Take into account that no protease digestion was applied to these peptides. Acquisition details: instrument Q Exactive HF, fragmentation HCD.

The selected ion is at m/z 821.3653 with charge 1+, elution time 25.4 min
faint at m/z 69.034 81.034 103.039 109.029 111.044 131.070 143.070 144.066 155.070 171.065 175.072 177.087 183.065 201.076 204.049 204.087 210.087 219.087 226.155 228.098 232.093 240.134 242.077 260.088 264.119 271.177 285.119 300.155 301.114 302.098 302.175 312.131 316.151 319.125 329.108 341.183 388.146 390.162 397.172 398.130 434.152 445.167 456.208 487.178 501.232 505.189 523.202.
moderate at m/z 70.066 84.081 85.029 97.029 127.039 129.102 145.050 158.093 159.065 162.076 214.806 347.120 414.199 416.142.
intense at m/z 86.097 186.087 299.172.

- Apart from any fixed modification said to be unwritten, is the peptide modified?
  No, nothing to report.

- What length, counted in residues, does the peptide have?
  9 amino acid residues.

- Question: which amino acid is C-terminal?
  Alanine, written A.

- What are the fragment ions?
  L/I immonium at 86.097, a2 at 158.093, y2 at 177.087, b2 at 186.087, internal-SGS at 232.093, internal-DSG-H2O at 242.077, internal-DSG at 260.088, y3 at 264.119, a3 at 271.177, b3 at 299.172, internal-AID at 300.155, internal-IDS at 316.151, internal-SGSS at 319.125, internal-DSGS at 347.120, y5-H2O at 390.162, b4-NH3 at 397.172, b4 at 414.199, b5 at 501.232, y6-H2O at 505.189, y6 at 523.202

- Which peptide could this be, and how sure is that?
  NAIDSGSSA (99%)

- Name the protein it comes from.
  Syndecan-3 (SDC3, O75056), residues 363 to 371.

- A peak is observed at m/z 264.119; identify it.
  m/z 264.119, ion y3, the last 3 residues (SSA), charge 1+.

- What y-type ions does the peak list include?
  y2, y3 and y6.